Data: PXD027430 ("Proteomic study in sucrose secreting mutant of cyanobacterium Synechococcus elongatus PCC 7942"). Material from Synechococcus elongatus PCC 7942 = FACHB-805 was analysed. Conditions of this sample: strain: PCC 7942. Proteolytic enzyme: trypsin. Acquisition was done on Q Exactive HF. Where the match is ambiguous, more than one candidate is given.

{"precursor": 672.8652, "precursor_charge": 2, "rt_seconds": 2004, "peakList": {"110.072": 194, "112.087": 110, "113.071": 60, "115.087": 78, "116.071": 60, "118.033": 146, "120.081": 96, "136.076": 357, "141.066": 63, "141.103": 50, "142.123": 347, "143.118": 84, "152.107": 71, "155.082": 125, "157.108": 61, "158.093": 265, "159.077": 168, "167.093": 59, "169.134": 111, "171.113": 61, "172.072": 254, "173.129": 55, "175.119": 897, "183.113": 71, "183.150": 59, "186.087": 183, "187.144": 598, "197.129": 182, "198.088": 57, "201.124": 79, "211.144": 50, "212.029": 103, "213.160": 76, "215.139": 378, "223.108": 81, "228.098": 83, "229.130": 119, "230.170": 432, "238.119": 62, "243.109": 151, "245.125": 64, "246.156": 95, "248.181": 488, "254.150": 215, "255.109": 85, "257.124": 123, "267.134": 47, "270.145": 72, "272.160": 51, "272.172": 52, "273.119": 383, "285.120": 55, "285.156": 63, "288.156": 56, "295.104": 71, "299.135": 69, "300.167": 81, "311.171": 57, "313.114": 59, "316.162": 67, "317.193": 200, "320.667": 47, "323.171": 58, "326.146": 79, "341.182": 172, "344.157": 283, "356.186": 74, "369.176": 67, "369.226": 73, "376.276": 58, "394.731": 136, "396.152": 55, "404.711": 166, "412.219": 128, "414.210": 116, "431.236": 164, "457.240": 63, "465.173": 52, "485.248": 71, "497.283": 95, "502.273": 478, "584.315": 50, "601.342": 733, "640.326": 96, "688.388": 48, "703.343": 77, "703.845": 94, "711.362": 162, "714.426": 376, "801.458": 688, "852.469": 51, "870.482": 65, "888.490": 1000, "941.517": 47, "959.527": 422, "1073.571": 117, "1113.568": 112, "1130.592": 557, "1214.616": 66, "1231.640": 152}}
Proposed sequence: (tmt)-LFWPDANPR (0.85)
Formula: C61[13C]4H94N15[15N]O15 | Error: -2.3 ppm | Intensity explained: 23% | Cleavages seen: 4 of 8 | Observed mass: 1343.716 Da
Marked peaks:
888.490	b5+
175.119	y1+
230.170	whole tag
959.527	b6+
158.093	y1-NH3+
229.130	y4++
1073.571	b7+
112.087	R-NH3 immonium
120.081	F immonium
870.482	b5-H2O+
157.108	y1-H2O+
272.172	y2+
941.517	b6-H2O+